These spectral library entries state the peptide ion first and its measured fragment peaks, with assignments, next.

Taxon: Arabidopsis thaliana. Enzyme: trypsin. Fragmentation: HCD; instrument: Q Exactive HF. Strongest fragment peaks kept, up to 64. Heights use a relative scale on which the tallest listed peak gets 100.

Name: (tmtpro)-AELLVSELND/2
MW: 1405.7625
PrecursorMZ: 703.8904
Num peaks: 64
101.071 6
102.055 16 imm(E)
110.071 5
120.081 30
136.076 27
140.071 10
169.097 12
171.076 6
175.119 17
183.112 5
189.050 9
189.087 6 int(SE-CO)
197.128 7
199.072 5 int(SE-H2O)
199.108 5
201.124 5
212.102 6
213.050 6
213.087 5
214.034 8
217.081 19 int(SE)
219.425 25
225.122 5
228.134 12 int(LN)
229.119 8
230.170 12
231.061 16 y2-NH3+
232.176 5
248.088 13 y2+
253.154 5
275.138 6
282.180 10
298.138 6
301.773 8
305.214 13 whole tag
309.693 6
310.176 11
312.155 6
321.209 5
344.146 5 y3-NH3+
366.233 9
376.250 11 b1+
418.295 5
434.255 5
451.318 29
465.764 17
501.282 9
505.293 38 b2+
522.355 5
547.338 5
548.371 5
564.403 5
580.362 12
590.382 12 a3+
605.364 6
618.377 90 b3+
660.430 7
727.432 8
731.461 100 b4+
830.530 20 b5+
899.555 9 b6-H2O+
917.570 9 b6+
1028.608 6
1046.610 9 b7+
ID confidence: 0.99

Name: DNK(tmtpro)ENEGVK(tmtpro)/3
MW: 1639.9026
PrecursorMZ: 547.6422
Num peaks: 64
102.055 19 imm(E)
110.072 3
143.045 4
170.056 2
181.061 3
185.056 17
187.072 2 int(EG)
194.648 10
195.040 4
199.071 3
202.082 6 a2+
209.056 3
212.066 8 b2-H2O+
213.051 6 b2-NH3+
216.098 4 int(EN-CO)
226.082 11 int(EN-H2O)
227.066 4
230.077 17 b2+
230.170 11
232.177 8
237.123 4
238.082 3
240.134 3
244.093 9 int(EN)
282.072 2
284.089 2
301.114 3 int(NEG)
304.212 2 y3++
305.214 43 whole tag
309.182 4
314.175 2
331.693 5 b3++
338.098 4
349.115 2
373.704 2
387.285 4
388.288 60
395.120 2
405.315 6
436.211 2
450.317 6
451.320 100 y1+
461.305 3
502.332 3
517.758 2 b6++
550.389 19 y2+
562.352 7 int(K(tmtpro)E)
575.347 3
579.380 2
606.408 3
607.410 45 y3+
634.384 4 a3+
644.372 2 b3-H2O+
645.355 3 b3-NH3+
662.379 17 b3+
676.395 8 int(NK(tmtpro)E)
718.442 5 y4-H2O+
736.452 9 y4+
763.426 3 a4+
773.418 2 b4-H2O+
774.406 2
791.422 13 b4+
850.495 4 y5+
888.436 3 b5-NH3+
ID confidence: 0.99

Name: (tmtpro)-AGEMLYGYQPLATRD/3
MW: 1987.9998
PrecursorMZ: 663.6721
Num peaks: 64
101.071 8 imm(Q)
102.055 4 imm(E)
104.053 10 imm(M)
110.071 3
119.049 5
120.081 8
136.076 100 imm(Y)
175.119 5
181.097 4
183.149 9 int(PL-CO)
193.097 11 int(YG-CO)
211.144 6 int(PL)
221.092 6 int(YG)
230.170 9
273.119 4 y2-NH3+
282.180 4 int(PLA)
292.128 4 int(YQ)
305.214 8 whole tag
314.180 3
326.170 3
336.687 3 y6++
371.201 8
374.166 3 y3-NH3+
376.250 8 b1+
388.287 3
391.192 4 y3+
391.710 4 y7-H2O++
404.282 4
418.298 4
433.273 4 b2+
451.319 24
462.229 9 y4+
475.319 5
522.354 3
533.325 4
534.320 5 a3+
539.329 3 int(PLATR)
547.338 3
548.373 14
557.340 8
561.312 3
562.314 41 b3+
564.402 5
575.312 7 y5+
588.404 7
614.362 3
655.340 6 y6-NH3+
665.359 8 a4+
672.366 54 y6+
692.353 3
693.354 56 b4+
751.468 3
752.468 3
762.337 4
763.417 3
778.443 7 a5+
783.397 7 y7-NH3+
800.424 8 y7+
806.438 33 b5+
963.487 5 y8+
969.500 5 b6+
1020.508 16 y9+
1026.523 9 b7+
1183.572 6 y10+
ID confidence: 0.99

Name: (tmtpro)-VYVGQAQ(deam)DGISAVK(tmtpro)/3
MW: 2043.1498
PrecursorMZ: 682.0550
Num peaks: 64
101.072 4 imm(Q)
102.055 3
110.072 2
120.081 2
136.076 5 imm(Y)
143.118 2
173.092 2
183.113 1
186.088 9
201.087 4
212.103 1
227.066 2
230.170 17
232.177 5
240.135 2 int(GIS-H2O)
248.194 1
258.145 2 int(GIS)
284.088 2
285.156 2 int(VGQ)
302.098 2 int(Q(deam)DG)
305.214 19 whole tag
316.114 2 int(AQ(deam)D)
333.711 4
362.221 5
370.736 2
373.136 2 int(AQ(deam)DG)
376.288 3 a1+
388.288 3
390.304 17
404.283 14 b1+
418.298 61
426.251 2
450.318 2
451.320 36 y1+
461.770 4
475.319 20
475.356 5
491.352 9
501.336 34
519.347 100
548.374 5
550.389 18 y2+
552.365 2
553.371 4
566.345 1
567.347 23 b2+
610.388 6
621.426 7 y3+
636.404 6
638.377 5
654.415 37
664.401 30
666.415 25 b3+
677.415 2
708.458 17 y4+
723.436 9 b4+
740.463 2
773.486 2
823.500 2 a5+
851.495 12 b5+
922.532 5 b6+
1051.574 2 b7+
1166.604 2 b8+
1223.623 4 b9+
ID confidence: 0.99

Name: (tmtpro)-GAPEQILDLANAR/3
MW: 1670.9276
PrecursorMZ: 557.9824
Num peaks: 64
101.071 18 imm(Q)
102.055 8 imm(E)
110.071 4
120.081 16
136.076 15
158.092 7 y1-NH3+
175.119 18 y1+
186.087 5 int(AN)
197.128 4
199.107 4 int(PE-CO)
201.123 6 int(LD-CO)
212.102 3
213.087 5
227.102 12 int(PE)
229.118 7 int(LD)
229.130 4 y2-NH3+
230.170 8
244.130 3
245.076 3
245.165 6
246.156 4 y2+
265.666 10
273.159 3
274.690 4
305.214 10 whole tag
326.146 3
328.113 4
330.187 5
342.201 3 int(ILD)
343.173 7 y3-NH3+
355.161 10 int(PEQ)
360.199 6 y3+
362.235 14 b1+
376.251 7
388.287 3
405.278 13 a2+
406.258 3
414.210 3 y4-NH3+
418.298 6
431.236 16 y4+
432.270 6
433.272 100 b2+
451.319 25
461.246 6
489.334 4
519.346 9
544.319 38 y5+
546.358 6
548.299 10
548.372 9
564.403 11
574.330 5
602.418 6
631.375 6
659.356 49
676.392 4
682.408 7
753.444 3
759.430 8 a5+
772.429 34 y7+
787.425 35 b5+
868.472 8
885.512 11 y8+
997.537 5
ID confidence: 0.99